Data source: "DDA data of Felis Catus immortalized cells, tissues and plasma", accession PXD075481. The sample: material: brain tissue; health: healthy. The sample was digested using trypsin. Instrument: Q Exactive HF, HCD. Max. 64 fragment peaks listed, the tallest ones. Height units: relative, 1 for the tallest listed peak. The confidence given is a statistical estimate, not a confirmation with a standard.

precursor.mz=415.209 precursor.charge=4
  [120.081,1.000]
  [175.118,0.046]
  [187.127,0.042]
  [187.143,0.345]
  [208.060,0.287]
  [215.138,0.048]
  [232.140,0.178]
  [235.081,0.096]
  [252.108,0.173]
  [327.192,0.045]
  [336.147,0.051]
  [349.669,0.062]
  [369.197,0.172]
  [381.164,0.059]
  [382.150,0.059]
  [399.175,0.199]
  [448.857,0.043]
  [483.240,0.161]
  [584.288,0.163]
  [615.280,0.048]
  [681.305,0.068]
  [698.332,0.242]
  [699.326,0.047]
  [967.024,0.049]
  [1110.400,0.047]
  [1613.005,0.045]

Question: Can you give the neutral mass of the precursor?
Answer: The neutral mass is 1656.807 Da, from (m/z − 1.00728) × 4.

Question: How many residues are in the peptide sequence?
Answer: A total of 14 residues.

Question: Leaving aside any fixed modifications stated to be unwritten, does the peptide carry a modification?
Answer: No, none to report.

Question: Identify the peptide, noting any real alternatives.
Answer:
- FNHFSLTLNTNHGR - 99%

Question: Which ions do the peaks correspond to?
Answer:
- 175.12: y1
- 232.14: y2
- 369.20: y3
- 483.24: y4
- 584.29: y5
- 698.33: y6
- 349.67: y6++
- 399.18: b3
- 681.31: y6-NH3
- 381.16: b3-H2O
- 382.15: b3-NH3
- 187.14: internal LT-CO
- 215.14: internal LT
- 252.11: internal NH
- 120.08: F immonium